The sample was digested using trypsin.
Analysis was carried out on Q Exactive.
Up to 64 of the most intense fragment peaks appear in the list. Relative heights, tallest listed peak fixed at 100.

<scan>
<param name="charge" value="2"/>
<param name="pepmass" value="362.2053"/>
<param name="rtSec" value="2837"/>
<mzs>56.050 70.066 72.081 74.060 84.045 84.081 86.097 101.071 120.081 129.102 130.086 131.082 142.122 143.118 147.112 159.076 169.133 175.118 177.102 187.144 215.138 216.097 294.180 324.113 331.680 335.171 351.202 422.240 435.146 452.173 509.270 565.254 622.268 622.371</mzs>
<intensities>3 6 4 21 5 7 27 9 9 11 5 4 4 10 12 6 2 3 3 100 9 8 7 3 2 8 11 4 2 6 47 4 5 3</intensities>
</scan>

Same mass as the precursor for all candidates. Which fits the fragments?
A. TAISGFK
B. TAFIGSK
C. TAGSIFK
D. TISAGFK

Select D (TISAGFK). Matched b and y ions stand at 3 for A, 1 for B, 2 for C and 6 for D.

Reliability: 99%
Interpreted peaks:
* 74.060 = a1
* 84.081 = imm. K-NH3
* 86.097 = imm. L/I
* 120.081 = imm. F
* 129.102 = y1-H2O
* 130.086 = y1-NH3
* 131.082 = internal SA-CO
* 147.112 = y1
* 159.076 = internal SA
* 187.144 = a2
* 215.138 = b2
* 216.097 = internal SAG
* 294.180 = y2
* 351.202 = y3
* 422.240 = y4
* 509.270 = y5